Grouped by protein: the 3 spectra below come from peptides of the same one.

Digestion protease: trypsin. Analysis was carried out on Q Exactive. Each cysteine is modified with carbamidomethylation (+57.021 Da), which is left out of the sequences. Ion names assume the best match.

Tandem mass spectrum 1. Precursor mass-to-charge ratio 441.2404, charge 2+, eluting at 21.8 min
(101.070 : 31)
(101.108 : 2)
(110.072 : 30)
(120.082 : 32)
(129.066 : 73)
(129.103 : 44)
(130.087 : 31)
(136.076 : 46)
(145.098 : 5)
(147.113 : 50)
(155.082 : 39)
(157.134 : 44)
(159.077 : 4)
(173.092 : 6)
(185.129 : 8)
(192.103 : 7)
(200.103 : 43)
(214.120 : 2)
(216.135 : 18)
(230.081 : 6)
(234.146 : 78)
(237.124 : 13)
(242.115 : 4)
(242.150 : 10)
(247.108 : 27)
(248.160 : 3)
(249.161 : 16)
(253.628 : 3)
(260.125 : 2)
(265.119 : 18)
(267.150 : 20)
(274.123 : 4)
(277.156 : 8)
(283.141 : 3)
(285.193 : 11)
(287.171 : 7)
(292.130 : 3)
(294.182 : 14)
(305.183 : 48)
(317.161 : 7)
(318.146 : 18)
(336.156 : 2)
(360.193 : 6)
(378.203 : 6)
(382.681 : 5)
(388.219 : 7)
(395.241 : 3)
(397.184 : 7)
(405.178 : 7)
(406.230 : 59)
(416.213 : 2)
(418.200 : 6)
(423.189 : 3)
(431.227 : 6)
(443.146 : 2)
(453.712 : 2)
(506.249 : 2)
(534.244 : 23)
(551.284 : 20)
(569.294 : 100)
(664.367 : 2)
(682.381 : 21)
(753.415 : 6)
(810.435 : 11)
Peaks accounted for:
y(1) 147.11
y(2) 234.15
y(3) 305.18
y(4) 406.23
y(5) 569.29
y(6) 682.38
y(7) 753.42
y(8) 810.44
b(2) 129.07
b(3) 200.10
y(1)-H2O 129.10
y(1)-NH3 130.09
y(2)-H2O 216.14
y(3)-H2O 287.17
y(4)-H2O 388.22
y(5)-H2O 551.28
y(6)-H2O 664.37
a(2) 101.07
int. TA-CO 145.10
int. TA-H2O 155.08
int. AI-CO 157.13
int. AS 159.08
int. TA 173.09
int. AI 185.13
int. YT-CO 237.12
int. TAS-H2O 242.12
int. GAI 242.15
int. YT-H2O 247.11
int. IY-CO 249.16
int. TAS 260.13
int. YT 265.12
int. IY 277.16
int. YTA-H2O 318.15
int. YTA 336.16
int. IYT-H2O 360.19
int. IYT 378.20
int. YTAS 423.19
immonium K 101.11
immonium Y 136.08
Suggested sequence: AGAIYTASK (99%)

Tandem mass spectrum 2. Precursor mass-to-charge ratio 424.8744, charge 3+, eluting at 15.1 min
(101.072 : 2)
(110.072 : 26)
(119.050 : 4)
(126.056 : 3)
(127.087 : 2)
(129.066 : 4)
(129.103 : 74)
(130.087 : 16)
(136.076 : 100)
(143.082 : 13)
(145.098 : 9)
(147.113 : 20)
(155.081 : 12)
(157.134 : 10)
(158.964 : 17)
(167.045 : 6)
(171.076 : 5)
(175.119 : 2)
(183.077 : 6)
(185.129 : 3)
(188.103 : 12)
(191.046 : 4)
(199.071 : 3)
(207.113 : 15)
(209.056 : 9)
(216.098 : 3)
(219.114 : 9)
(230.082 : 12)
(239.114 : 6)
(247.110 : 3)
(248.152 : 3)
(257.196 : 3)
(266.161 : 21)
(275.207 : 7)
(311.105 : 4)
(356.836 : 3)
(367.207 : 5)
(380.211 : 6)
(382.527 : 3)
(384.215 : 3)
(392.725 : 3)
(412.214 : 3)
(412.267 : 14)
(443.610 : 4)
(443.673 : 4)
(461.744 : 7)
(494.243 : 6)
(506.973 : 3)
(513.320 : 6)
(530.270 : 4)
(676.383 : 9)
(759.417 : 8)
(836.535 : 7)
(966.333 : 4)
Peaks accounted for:
y(1) 147.11
y(2) 275.21
y(3) 412.27
y(4) 513.32
y(5) 676.38
y(6)++ 412.21
b(2) 216.10
y(1)-H2O 129.10
y(1)-NH3 130.09
y(2)-H2O 257.20
y(4)-H2O++ 248.15
y(6)-CH4SO 759.42
y(6)-CH4SO++ 380.21
b(2)-NH3 199.07
a(2) 188.10
int. TH 239.11
int. HK 266.16
int. YM[+15.9949] 311.11
int. THK 367.21
int. YTHK 530.27
immonium H 110.07
immonium Y 136.08
Suggested sequence: NTAYM[+15.9949]YTHKK (99%)

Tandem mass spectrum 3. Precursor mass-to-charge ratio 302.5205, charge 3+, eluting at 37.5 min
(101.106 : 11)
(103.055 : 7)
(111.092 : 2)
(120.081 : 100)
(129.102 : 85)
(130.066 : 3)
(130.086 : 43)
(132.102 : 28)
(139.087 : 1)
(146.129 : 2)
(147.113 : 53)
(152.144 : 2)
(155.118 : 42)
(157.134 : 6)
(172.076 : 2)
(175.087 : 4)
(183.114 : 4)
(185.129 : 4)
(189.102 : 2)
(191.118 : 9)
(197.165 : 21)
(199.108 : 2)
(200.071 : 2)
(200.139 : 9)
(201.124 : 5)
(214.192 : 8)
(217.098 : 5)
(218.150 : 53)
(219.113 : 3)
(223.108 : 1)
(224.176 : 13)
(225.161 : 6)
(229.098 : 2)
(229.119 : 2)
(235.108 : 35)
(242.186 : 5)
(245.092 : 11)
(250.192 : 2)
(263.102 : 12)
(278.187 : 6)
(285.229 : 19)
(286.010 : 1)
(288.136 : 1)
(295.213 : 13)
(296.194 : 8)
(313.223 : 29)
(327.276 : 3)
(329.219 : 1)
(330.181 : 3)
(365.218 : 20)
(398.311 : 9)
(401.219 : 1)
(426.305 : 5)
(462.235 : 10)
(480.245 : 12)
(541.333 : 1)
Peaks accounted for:
y(1) 147.11
y(2) 218.15
y(3) 365.22
y(3)++ 183.11
y(4) 480.25
b(2) 242.19
b(3) 313.22
b(4) 426.31
b(5) 541.33
y(1)-H2O 129.10
y(1)-NH3 130.09
y(2)-H2O 200.14
y(2)-NH3 201.12
y(4)-H2O 462.24
b(2)-H2O 224.18
b(2)-NH3 225.16
b(3)-H2O 295.21
b(3)-NH3 296.19
a(1) 101.11
a(2) 214.19
a(3) 285.23
a(4) 398.31
int. IA-CO 157.13
int. IA 185.13
int. FA-CO 191.12
int. FA 219.11
int. LD 229.12
int. DF-CO 235.11
int. DF 263.10
immonium F 120.08
Suggested sequence: KIALDFAK (99%)

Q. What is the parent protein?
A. Oxidoreductase, short chain dehydrogenase/reductase family protein (FUT82_04375, A0A0B7GW07, Treponema phagedenis).

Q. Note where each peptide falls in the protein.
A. KIALDFAK (20-27), AGAIYTASK (152-160), NTAYMYTHKK (169-178).

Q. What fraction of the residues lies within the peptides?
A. In residues: 27 of 253, or 11%.